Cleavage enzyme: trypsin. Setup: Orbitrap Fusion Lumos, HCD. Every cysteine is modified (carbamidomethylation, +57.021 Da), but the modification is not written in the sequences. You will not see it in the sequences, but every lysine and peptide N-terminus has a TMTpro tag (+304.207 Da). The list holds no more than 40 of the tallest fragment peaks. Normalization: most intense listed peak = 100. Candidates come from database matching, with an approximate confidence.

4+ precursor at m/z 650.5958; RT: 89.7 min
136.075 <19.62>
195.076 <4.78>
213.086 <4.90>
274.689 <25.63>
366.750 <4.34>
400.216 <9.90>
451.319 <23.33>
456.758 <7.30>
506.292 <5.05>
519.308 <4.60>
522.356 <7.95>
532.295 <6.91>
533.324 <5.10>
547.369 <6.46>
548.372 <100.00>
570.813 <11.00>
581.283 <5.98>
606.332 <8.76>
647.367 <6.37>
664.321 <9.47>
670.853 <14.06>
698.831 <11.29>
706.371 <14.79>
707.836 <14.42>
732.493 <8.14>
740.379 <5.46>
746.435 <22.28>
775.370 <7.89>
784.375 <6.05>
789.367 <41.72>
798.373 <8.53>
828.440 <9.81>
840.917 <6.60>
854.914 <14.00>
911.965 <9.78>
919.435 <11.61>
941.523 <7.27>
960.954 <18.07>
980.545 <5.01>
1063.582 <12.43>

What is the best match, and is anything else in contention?
- LDNVPHT[+79.9663]PSSYIETLPK [highly likely, 95%]

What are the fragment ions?
136.075,immonium Y
274.689,y2^2
451.319,y1
532.295,b7-98^2
533.324,b2
548.372,y2
581.283,b7^2
647.367,b3
664.321,b9-18^2
707.836,b10-18^2
746.435,b4
789.367,b11-18^2
798.373,b11^2
854.914,b12^2
919.435,b13^2
960.954,b14-18^2
980.545,b6
1063.582,b7-98

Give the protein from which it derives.
Nucleosome assembly protein 1-like 4 (NAP1L4, Q99733), residues 45 to 61.